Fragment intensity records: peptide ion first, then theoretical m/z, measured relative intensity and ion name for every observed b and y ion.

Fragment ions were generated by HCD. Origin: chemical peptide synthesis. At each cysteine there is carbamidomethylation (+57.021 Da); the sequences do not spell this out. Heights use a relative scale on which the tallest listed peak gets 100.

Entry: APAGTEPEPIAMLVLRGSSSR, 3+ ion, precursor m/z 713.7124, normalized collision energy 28
peak 1034.546 2 y(20)++
peak 1034.515 2 b(11)
peak 986.020 27 y(19)++
peak 963.478 2 b(10)
peak 950.501 26 y(18)++
peak 921.991 13 y(17)++
peak 871.467 20 y(16)++
peak 823.950 1 b(16)++
peak 806.946 100 y(15)++
peak 758.419 2 y(14)++
peak 753.341 1 b(8)
peak 693.898 11 y(13)++
peak 588.830 1 y(11)++
peak 527.246 19 b(6)
peak 493.237 1 y(5)
peak 398.203 6 b(5)
peak 297.156 6 b(4)
peak 240.134 9 b(3)
peak 175.119 2 y(1)
peak 169.097 16 b(2)
peak 131.579 1 y(2)++

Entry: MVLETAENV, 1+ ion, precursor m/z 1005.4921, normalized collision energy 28
peak 774.370 76 b(7)
peak 574.291 72 b(5)
peak 473.243 100 b(4)
peak 344.200 80 b(3)
peak 231.116 87 b(2)

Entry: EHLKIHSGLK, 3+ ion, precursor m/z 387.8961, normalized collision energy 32
peak 782.488 15 y(7)
peak 654.393 53 y(6)
peak 621.372 3 b(5)
peak 541.309 50 y(5)
peak 516.819 6 y(9)++
peak 508.288 23 b(4)
peak 451.746 8 b(8)++
peak 448.290 21 y(8)++
peak 404.250 96 y(4)
peak 391.748 26 y(7)++
peak 380.193 23 b(3)
peak 379.719 5 b(6)++
peak 327.700 6 y(6)++
peak 317.218 21 y(3)
peak 271.158 24 y(5)++
peak 267.109 78 b(2)
peak 260.197 15 y(2)
peak 159.113 3 y(3)++
peak 147.113 100 y(1)

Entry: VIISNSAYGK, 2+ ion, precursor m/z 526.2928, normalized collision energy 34
peak 952.510 9 y(9)
peak 839.426 100 y(8)
peak 726.342 71 y(7)
peak 639.310 18 y(6)
peak 525.267 12 y(5)
peak 438.235 13 y(4)
peak 367.198 40 y(3)
peak 326.244 3 b(3)
peak 213.160 59 b(2)
peak 204.134 16 y(2)
peak 147.113 4 y(1)

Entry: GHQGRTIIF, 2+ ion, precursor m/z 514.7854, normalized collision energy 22
peak 834.483 50 y(7)
peak 750.401 29 b(7)
peak 706.425 18 y(6)
peak 637.316 1 b(6)
peak 486.275 7 y(8)++
peak 432.246 100 b(8)++
peak 375.704 33 b(7)++
peak 323.146 10 b(3)
peak 279.170 13 y(2)
peak 195.088 35 b(2)
peak 166.086 33 y(1)